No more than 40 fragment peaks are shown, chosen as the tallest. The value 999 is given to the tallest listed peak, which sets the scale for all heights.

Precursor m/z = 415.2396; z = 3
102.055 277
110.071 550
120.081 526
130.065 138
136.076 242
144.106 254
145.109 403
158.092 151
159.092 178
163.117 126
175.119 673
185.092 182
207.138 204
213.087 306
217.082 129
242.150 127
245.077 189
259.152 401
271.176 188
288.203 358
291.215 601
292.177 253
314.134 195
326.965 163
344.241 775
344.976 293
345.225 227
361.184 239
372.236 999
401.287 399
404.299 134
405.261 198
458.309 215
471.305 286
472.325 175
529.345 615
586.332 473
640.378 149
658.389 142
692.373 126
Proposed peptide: [iTRAQ4plex]-GGIVDEGALLR
Confidence: 90%
Modifications: an iTRAQ 4-plex tag on the N-terminus; Formula: C51[13C]3H94N15[15N]O17; Calculated mass: 1242.7054 Da; Precursor mass error: -6.8 ppm; Explained intensity: 56%; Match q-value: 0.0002; Source protein: D-3-phosphoglycerate dehydrogenase (Phgdh, Q61753); Protein's organism: Mus musculus; Precursor neutral mass: 1242.697 Da
Identified fragments: b3 372.236, a3 344.241, y1 175.119, y5 529.345, b5 586.332, whole tag 145.109, b2 259.152, y3 401.287, y2 288.203, b4 471.305, Imm-E 102.055, internal-DE 245.077, y2-NH3 271.176, y4 472.325, y1-NH3 158.092, y6-H2O 640.378, y6 658.389, internal-DE-CO 217.082, internal-GAL 242.150

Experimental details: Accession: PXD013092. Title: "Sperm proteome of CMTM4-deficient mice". Sample: Mus musculus. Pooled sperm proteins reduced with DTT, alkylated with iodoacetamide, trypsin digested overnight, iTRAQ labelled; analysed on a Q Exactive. Experimental condition: material: sperm; itraq mix: Cmtm4 knockout and wild type. Digestion was done with trypsin. The experiment used Q Exactive as its mass spectrometer.